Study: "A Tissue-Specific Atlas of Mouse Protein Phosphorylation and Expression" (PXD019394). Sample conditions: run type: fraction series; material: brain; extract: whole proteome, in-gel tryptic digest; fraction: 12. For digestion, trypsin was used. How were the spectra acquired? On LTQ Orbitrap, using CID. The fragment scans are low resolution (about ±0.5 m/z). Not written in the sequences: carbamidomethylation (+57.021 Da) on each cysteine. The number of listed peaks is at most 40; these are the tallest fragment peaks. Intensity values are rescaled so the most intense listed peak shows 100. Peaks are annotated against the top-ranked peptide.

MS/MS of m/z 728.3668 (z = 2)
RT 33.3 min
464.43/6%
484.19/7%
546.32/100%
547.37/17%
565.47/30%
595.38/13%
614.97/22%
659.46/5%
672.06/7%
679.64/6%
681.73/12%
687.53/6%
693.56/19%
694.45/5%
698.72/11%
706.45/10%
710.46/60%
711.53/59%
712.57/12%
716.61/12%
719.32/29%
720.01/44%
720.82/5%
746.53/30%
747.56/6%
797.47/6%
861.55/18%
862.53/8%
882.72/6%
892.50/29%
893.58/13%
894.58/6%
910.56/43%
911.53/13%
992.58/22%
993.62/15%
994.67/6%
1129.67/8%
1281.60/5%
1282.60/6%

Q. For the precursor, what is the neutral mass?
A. 1454.719 Da, the result of (m/z minus 1.00728) times 2.

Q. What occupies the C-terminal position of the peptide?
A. Arginine, i.e. R.

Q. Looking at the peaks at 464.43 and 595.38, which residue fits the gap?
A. The observed gap, 130.95, agrees with the residue mass of methionine (M), 131.04.

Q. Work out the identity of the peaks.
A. 546.32 y4, 659.46 y5 +I, 746.53 y6 +S, 861.55 y7 +D, 992.58 y8 +M, 1129.67 y9 +H, 565.47 y9^2, 614.97 y10^2 +V, 672.06 y11^2 +N, 464.43 b4, 595.38 b5 +M, 710.46 b6 +D, 797.47 b7 +S, 910.56 b8 +I, 1281.60 b11 +PHH, 892.50 b8-18, 719.32 prec-18^2, 547.37 y4 iso1, 747.56 y6 iso1, 862.53 y7 iso1, 893.58 b8-18 iso1, 911.53 b8 iso1, 993.62 y8 iso1

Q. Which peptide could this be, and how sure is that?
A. LNVHMDSIPHHR 99%

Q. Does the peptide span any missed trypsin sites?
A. There are none.

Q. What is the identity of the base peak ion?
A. The ion at m/z 546.32 is y4, corresponding to the last 4 residues (PHHR), charge 1+.

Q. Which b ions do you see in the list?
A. b4, b5, b6, b7, b8 and b11.

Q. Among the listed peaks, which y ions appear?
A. y4, y5, y6, y7, y8, y9, y10 and y11.